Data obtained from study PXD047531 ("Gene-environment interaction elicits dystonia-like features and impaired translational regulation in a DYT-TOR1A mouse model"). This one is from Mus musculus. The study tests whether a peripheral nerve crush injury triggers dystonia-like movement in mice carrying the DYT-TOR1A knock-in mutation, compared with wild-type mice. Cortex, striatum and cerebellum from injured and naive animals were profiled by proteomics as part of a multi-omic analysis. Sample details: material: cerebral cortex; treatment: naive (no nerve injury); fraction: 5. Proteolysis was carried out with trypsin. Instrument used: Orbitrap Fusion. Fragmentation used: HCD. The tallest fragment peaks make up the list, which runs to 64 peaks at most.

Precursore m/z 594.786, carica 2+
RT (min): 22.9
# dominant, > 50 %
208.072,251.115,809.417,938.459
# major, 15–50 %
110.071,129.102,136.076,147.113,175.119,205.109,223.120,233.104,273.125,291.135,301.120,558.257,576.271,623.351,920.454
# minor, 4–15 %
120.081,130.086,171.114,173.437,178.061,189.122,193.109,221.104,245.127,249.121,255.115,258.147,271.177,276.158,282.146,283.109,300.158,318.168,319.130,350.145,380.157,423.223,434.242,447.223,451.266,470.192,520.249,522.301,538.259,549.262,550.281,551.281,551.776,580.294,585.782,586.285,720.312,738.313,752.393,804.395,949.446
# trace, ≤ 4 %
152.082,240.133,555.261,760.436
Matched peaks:
- y1 +R, 175.119
- y3 +YI, 451.266
- y4 +A, 522.301
- y5 +T, 623.351
- y6 +E, 752.393
- y7 +G, 809.417
- y8 +E, 938.459
- y9++ +H, 538.259
- b2 +(+26)-SH, 251.115
- b3 +E, 380.157
- b7, 738.313
- y2-NH3, 271.177
- y3-NH3, 434.242
- y8-H2O, 920.454
- b2-H2O, 233.104
- a2, 223.120
- prec-H2O++, 585.782
- H immonium, 110.071
- Y immonium, 136.076
- prec-H2O++ isotope, 586.285
Peptide call: (+26)-SHEGETAYIR (prob. 0.85); alternatively another sequence or form (prob. 0.15)
Bond coverage: 8 of 9 | Precursor neutral mass: 1187.557 Da | Order taken from the database: Y8-I9